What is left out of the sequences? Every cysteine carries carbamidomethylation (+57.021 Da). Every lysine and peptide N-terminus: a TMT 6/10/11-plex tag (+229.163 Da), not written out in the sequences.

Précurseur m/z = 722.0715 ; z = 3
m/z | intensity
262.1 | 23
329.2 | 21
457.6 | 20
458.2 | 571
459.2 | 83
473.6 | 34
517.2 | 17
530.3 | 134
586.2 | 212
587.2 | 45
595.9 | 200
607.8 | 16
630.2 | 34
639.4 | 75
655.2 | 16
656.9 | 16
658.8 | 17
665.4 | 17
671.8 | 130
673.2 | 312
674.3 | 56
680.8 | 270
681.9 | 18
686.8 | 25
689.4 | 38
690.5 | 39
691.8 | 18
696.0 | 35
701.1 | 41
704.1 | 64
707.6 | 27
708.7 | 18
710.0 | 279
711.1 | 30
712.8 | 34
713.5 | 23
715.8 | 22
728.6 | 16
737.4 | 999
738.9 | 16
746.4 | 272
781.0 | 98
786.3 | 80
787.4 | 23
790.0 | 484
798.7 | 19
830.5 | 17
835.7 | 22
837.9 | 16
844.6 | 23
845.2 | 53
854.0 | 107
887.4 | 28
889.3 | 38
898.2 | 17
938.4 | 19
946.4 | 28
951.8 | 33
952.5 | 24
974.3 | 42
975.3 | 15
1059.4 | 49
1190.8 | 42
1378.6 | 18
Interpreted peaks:
m/z 262.1: y2
m/z 458.2: y4
m/z 586.2: y5
m/z 673.2: y6
m/z 786.3: y7
m/z 887.4: y8
m/z 974.3: y9
m/z 329.2: b1
m/z 689.4: b4
m/z 889.3: b6
m/z 946.4: b7
m/z 1059.4: b8
m/z 530.3: b8 2+
m/z 595.9: b9 2+
m/z 639.4: b10 2+
m/z 746.4: b12 2+
m/z 790.0: b13 2+
m/z 854.0: b14 2+
m/z 951.8: b16 2+
m/z 680.8: b11-H2O 2+
m/z 737.4: b12-H2O 2+
m/z 781.0: b13-H2O 2+
m/z 459.2: y4 isotope
m/z 587.2: y5 isotope
m/z 674.3: y6 isotope
m/z 787.4: y7 isotope
m/z 975.3: y9 isotope
Proposed peptides:
#1 VFVNSLGLMSTLSQPVSR: 99%
PTMs: only the fixed ones; Chemical formula: C93[13C]4H163N24[15N]O28S; Monoisotopic mass: 2163.1925 Da; Share of listed intensity explained: 77%; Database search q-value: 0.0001; From protein: A-kinase anchor protein SPHKAP (Sphkap, Q6NSW3); Residues: 1080-1097; Species: Mus musculus; Observed mass: 2163.193 Da

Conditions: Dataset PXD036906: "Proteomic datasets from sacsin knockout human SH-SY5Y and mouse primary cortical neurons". Organism: Mus musculus. The proteins underwent trypsin digestion. Tandem mass spectra were obtained by CID. Fragment masses are of low resolution, good to about 0.5 m/z.